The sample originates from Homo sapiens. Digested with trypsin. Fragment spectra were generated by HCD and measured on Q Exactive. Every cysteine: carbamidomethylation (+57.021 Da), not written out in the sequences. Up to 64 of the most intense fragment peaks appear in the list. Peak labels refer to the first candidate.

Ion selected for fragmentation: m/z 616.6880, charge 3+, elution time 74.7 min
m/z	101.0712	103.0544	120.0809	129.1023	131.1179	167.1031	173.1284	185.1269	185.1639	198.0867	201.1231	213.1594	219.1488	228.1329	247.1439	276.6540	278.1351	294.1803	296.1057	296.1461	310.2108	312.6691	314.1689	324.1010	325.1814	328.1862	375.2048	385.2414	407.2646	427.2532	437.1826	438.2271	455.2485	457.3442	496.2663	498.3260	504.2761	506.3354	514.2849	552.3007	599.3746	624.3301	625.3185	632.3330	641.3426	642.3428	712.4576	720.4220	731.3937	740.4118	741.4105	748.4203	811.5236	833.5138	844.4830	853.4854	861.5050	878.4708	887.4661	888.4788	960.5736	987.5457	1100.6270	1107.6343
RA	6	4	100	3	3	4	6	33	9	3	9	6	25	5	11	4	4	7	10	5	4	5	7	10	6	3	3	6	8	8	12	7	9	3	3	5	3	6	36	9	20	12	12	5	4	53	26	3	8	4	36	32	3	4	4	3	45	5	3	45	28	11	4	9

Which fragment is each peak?
ion	m/z
imm Q	101.0712
imm F	120.0809
SI-CO internal	173.1284
y(1)	185.1269
VL-CO internal	185.1639
SI internal	201.1231
VL internal	213.1594
VF-CO internal	219.1488
VQ internal	228.1329
VF internal	247.1439
b(5)^2	276.6540
PPV internal	294.1803
PVL internal	310.2108
y(5)-H2O^2	312.6691
y(2)	314.1689
b(6)^2	325.1814
FVQ internal	375.2048
PPVL internal	407.2646
y(3)	427.2532
b(4)	455.2485
PPVLV internal	506.3354
y(4)	514.2849
b(5)	552.3007
y(5)-H2O	624.3301
y(5)-NH3	625.3185
b(6)-NH3	632.3330
y(5)	642.3428
a(7)	720.4220
b(7)-NH3	731.3937
y(6)	741.4105
b(7)	748.4203
a(8)	833.5138
b(8)-NH3	844.4830
b(8)	861.5050
y(7)	888.4788
b(9)	960.5736
y(8)	987.5457
y(9)	1100.6270
b(10)	1107.6343

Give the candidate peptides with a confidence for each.
1) K(+8)GFNPPVLVFVQSIER(+10) [very strong, 99%]